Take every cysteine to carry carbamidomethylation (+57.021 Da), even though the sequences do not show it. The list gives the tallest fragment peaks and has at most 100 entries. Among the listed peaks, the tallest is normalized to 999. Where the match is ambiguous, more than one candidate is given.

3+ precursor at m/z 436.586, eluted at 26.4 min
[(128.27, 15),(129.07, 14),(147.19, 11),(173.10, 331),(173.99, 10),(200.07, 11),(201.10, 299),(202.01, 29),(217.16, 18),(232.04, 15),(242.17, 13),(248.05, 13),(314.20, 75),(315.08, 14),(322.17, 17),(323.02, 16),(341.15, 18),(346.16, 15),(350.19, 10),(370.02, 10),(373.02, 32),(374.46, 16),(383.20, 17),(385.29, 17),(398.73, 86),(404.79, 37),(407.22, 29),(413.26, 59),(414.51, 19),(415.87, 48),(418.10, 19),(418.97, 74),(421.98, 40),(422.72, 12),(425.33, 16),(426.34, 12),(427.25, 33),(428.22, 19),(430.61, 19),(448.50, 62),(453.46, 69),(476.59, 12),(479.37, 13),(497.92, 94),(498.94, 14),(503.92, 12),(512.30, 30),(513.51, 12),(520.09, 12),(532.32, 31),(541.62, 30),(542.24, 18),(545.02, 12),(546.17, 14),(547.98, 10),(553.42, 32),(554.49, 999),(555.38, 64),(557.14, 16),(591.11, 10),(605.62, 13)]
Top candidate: TVLVVGAGHVAER
Posterior probability: 0.99
Formula: C57H98N18O17
Theoretical neutral mass: 1306.7357 Da
Share of listed intensity explained: 65%
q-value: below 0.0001
Residues whose order the peaks leave open: T1-V2, G6-R13
Fragment assignments: y(8)++ 398.73 | y(9)++ 448.50 | y(10)++ 497.92 | y(11)++ 554.49 | b(2)+ 201.10 | b(3)+ 314.20 | b(4)+ 413.26 | b(5)+ 512.30 | a(2)+ 173.10

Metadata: The sample originates from Cutibacterium granulosum DSM 20700. enzyme=trypsin. MS2 spectra: CID, acquired on Orbitrap Fusion Lumos. The fragment scans are low resolution (about ±0.5 m/z).